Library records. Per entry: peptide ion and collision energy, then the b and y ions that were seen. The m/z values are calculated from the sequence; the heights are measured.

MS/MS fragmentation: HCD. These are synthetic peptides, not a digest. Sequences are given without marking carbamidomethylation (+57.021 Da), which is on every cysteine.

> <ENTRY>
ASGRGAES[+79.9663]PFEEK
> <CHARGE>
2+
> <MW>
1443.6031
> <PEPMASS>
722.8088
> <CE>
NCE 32
| m/z | интенсивность % | отнесение |
| :-: | :-: | :-: |
| 147.113 | 55 | y1+ |
| 159.076 | 4 | b2+ |
| 276.155 | 70 | y2+ |
| 372.199 | 14 | b4+ |
| 405.198 | 26 | y3+ |
| 500.258 | 16 | b6+ |
| 552.266 | 14 | y4+ |
| 629.300 | 40 | b7+ |
| 643.774 | 5 | y11++ |
| 649.319 | 100 | y5+ |
| 687.290 | 5 | y12++ |
| 816.318 | 7 | y6+ |
| 1040.420 | 12 | b10+ |
| 1073.419 | 6 | y9+ |
| 1169.462 | 24 | b11+ |
| 1298.505 | 16 | b12+ |

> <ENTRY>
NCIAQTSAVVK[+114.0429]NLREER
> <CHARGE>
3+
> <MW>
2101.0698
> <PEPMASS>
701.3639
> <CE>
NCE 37
| m/z | интенсивность % | отнесение |
| :-: | :-: | :-: |
| 175.119 | 22 | y1+ |
| 275.081 | 56 | b2+ |
| 304.162 | 23 | y2+ |
| 388.165 | 17 | b3+ |
| 433.204 | 7 | y3+ |
| 459.202 | 3 | b4+ |
| 529.789 | 3 | y7++ |
| 579.323 | 4 | y8++ |
| 628.857 | 3 | y9++ |
| 664.376 | 11 | y10++ |
| 707.892 | 23 | y11++ |
| 758.416 | 31 | y12++ |
| 822.445 | 32 | y13++ |
| 857.963 | 100 | y14++ |
| 914.505 | 35 | y15++ |
| 994.521 | 3 | y16++ |
| 1058.570 | 3 | y7+ |

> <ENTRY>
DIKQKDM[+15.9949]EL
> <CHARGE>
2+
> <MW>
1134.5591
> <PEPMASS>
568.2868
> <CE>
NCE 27
| m/z | интенсивность % | отнесение |
| :-: | :-: | :-: |
| 132.102 | 12 | y1+ |
| 229.118 | 18 | b2+ |
| 261.145 | 8 | y2+ |
| 408.180 | 15 | y3+ |
| 454.231 | 100 | y7++ |
| 502.740 | 42 | b8++ |
| 510.773 | 93 | y8++ |
| 523.207 | 10 | y4+ |
| 613.367 | 12 | b5+ |
| 651.302 | 26 | y5+ |
| 728.394 | 15 | b6+ |
| 779.360 | 69 | y6+ |
| 907.455 | 75 | y7+ |

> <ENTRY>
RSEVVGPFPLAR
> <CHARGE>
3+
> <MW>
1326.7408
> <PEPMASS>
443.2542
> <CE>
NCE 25
| m/z | интенсивность % | отнесение |
| :-: | :-: | :-: |
| 175.119 | 3 | y1+ |
| 228.650 | 19 | y4++ |
| 246.156 | 2 | y2+ |
| 286.164 | 3 | b5++ |
| 302.184 | 3 | y5++ |
| 314.674 | 7 | b6++ |
| 350.711 | 15 | y6++ |
| 359.240 | 6 | y3+ |
| 363.201 | 3 | b7++ |
| 373.183 | 7 | b3+ |
| 379.221 | 8 | y7++ |
| 456.293 | 100 | y4+ |
| 472.251 | 40 | b4+ |
| 571.320 | 27 | b5+ |
| 603.361 | 16 | y5+ |
| 628.341 | 65 | b6+ |
| 700.414 | 13 | y6+ |
| 757.436 | 16 | y7+ |
| 872.462 | 6 | b8+ |

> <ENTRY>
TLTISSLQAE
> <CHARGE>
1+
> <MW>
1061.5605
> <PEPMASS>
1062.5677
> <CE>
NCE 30
| m/z | интенсивность % | отнесение |
| :-: | :-: | :-: |
| 215.139 | 84 | b2+ |
| 316.187 | 100 | b3+ |
| 347.156 | 33 | y3+ |
| 429.271 | 30 | b4+ |
| 460.240 | 15 | y4+ |
| 516.303 | 30 | b5+ |
| 603.335 | 16 | b6+ |
| 716.419 | 14 | b7+ |

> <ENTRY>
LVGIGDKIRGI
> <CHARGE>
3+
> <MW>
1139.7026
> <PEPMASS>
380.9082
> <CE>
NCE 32
| m/z | интенсивность % | отнесение |
| :-: | :-: | :-: |
| 132.102 | 6 | y1+ |
| 213.160 | 6 | b2+ |
| 293.705 | 8 | y5++ |
| 345.224 | 12 | y3+ |
| 351.219 | 4 | y6++ |
| 379.730 | 33 | y7++ |
| 436.272 | 13 | y8++ |
| 458.309 | 25 | y4+ |
| 464.782 | 46 | y9++ |
| 505.311 | 2 | b10++ |
| 514.317 | 14 | y10++ |
| 586.404 | 34 | y5+ |
| 701.430 | 16 | y6+ |
| 758.452 | 100 | y7+ |
| 871.536 | 5 | y8+ |
| 928.557 | 10 | y9+ |